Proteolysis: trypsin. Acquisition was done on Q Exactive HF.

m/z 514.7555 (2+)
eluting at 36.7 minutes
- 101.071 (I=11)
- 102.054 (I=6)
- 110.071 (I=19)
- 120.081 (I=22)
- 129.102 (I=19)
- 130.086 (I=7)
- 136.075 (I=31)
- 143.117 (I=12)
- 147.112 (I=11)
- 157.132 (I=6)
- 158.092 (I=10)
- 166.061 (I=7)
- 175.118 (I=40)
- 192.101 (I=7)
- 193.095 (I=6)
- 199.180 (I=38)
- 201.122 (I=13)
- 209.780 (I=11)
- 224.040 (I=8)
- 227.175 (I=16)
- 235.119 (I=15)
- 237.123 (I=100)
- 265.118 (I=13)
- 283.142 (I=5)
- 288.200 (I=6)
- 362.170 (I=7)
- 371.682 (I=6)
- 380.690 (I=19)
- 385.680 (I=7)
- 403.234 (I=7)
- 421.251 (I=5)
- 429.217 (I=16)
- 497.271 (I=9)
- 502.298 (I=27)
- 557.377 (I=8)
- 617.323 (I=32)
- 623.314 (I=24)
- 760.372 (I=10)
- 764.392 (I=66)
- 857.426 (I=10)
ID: TYFDVVER
Probability correct: 99%
Calculated mass: 1027.4975 Da | Mass error: -1.0 ppm | Share of listed intensity explained: 52% | Neutral mass: 1027.496 Da | Stretches of unproven order: T1-Y2, V6-E7
Labelled peaks: 237.123 a2 | 764.392 y6 | 175.118 y1 | 617.323 y5 | 136.075 imm. Y | 502.298 y4 | 120.081 imm. F | 265.118 b2 | 158.092 y1-NH3 | 362.170 int FDV | 403.234 y3 | 102.054 imm. E